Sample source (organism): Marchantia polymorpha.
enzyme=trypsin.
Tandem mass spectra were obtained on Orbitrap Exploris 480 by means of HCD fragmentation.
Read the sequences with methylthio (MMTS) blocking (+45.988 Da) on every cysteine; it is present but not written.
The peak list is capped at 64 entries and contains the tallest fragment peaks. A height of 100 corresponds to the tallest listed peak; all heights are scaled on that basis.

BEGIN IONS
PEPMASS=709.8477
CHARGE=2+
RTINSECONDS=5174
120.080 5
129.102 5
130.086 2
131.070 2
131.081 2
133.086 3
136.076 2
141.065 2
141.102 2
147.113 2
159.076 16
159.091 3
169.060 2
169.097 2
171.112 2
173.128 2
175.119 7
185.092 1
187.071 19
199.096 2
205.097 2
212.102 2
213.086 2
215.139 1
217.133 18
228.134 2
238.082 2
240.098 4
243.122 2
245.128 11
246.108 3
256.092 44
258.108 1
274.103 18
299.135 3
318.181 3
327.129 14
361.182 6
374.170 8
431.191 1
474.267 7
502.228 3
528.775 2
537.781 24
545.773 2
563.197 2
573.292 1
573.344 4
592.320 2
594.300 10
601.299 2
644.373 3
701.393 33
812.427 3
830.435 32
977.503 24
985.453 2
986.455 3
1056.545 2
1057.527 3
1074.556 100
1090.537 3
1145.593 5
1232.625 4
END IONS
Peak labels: 120.080: imm F | 141.102: AP-28 internal | 159.076: a2 | 169.060: b2-18 | 169.097: AP internal | 171.112: AV internal | 175.119: y1 | 187.071: b2 | 217.133: PF-28 internal | 228.134: GAV internal | 240.098: EGA-18 internal | 245.128: PF internal | 246.108: a3 | 256.092: b3-18 | 258.108: EGA internal | 274.103: b3 | 327.129: b4-18 | 361.182: y3 | 374.170: PFE internal | 431.191: PFEG internal | 474.267: y4 | 502.228: PFEGA internal | 528.775: y10-18^2+ | 537.781: y10^2+ | 601.299: PFEGAV internal | 644.373: y6 | 701.393: y7 | 812.427: y8-18 | 830.435: y8 | 977.503: y9 | 1056.545: y10-18 | 1057.527: y10-17 | 1074.556: y10 | 1145.593: y11 | 1232.625: y12
Candidate: DASAPFEGAVLGER (confidence 0.99)
Precursor mass error: -2.1 ppm
Intensity explained: 86%
Backbone bonds with an ion: 10 of 13
Observed mass: 1417.681 Da
Order not shown by the fragments: D1-A2, A9-V10, G12-E13